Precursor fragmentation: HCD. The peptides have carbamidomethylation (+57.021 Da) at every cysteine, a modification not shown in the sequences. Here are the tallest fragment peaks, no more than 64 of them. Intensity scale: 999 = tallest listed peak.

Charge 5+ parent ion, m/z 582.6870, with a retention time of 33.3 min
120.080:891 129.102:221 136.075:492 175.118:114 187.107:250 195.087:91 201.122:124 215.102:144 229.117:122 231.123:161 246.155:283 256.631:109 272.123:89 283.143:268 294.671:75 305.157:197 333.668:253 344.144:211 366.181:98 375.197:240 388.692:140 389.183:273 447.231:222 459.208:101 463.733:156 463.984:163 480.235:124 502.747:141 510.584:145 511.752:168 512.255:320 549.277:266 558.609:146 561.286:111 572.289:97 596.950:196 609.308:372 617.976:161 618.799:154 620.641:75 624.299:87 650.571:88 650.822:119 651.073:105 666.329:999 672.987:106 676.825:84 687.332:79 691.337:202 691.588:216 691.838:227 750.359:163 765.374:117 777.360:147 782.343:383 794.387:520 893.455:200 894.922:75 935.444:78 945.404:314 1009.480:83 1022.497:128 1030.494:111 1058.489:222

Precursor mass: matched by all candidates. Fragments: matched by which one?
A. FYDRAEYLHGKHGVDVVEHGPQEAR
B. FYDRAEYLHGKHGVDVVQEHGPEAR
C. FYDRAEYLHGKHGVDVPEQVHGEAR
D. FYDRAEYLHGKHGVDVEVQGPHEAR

It is D, FYDRAEYLHGKHGVDVEVQGPHEAR. Matches (b and y ions) = 18 for A, 20 for B, 17 for C and 27 for D.

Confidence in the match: firm, 99%
What each peak is: 175.118: y1; 246.155: y2; 375.197: y3; 512.255: y4; 256.631: y4++; 609.308: y5; 305.157: y5++; 666.329: y6; 333.668: y6++; 794.387: y7; 893.455: y8; 447.231: y8++; 1022.497: y9; 511.752: y9++; 561.286: y10++; 618.799: y11++; 765.374: y14++; 510.584: y14+++; 572.289: y16+++; 617.976: y17+++; 782.343: b6; 945.404: b7; 1058.489: b8; 558.609: b14+++; 894.922: b15++; 596.950: b15+++; 672.987: b17+++; 777.360: y7-NH3; 388.692: y7-H2O++; 389.183: y7-NH3++; 502.747: y9-H2O++; 750.359: b12-H2O++; 935.444: b16-H2O++; 283.143: a2; 1030.494: a8; 187.107: int(VD-CO); 195.087: int(HG); 201.122: int(VE-CO); 215.102: int(VD); 229.117: int(VE); 272.123: int(GVD); 344.144: int(DVE); 120.080: F immonium; 136.075: Y immonium